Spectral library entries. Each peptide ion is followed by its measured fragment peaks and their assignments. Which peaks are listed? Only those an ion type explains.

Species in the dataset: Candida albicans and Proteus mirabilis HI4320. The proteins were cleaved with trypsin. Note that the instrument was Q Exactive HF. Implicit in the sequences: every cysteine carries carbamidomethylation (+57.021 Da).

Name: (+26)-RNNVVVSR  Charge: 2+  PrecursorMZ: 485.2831
158.093 = 0.34 y1-NH3
175.119 = 1.00 y1
183.125 = 0.31 b1
245.124 = 0.33 y2-NH3
262.151 = 0.23 y2
328.162 = 0.15 internal NNV
361.220 = 0.31 y3
394.184 = 0.16 b3-NH3
411.211 = 0.22 b3
460.289 = 0.53 y4
476.773 = 0.17 prec-NH3++
482.286 = 0.12 a4
493.252 = 0.17 b4-NH3
510.280 = 0.31 b4
559.356 = 0.23 y5
581.352 = 0.17 a5
609.347 = 0.43 b5
673.403 = 0.25 y6
680.420 = 0.22 a6
708.421 = 0.18 b6
787.443 = 0.58 y7
Estimated confidence: 0.90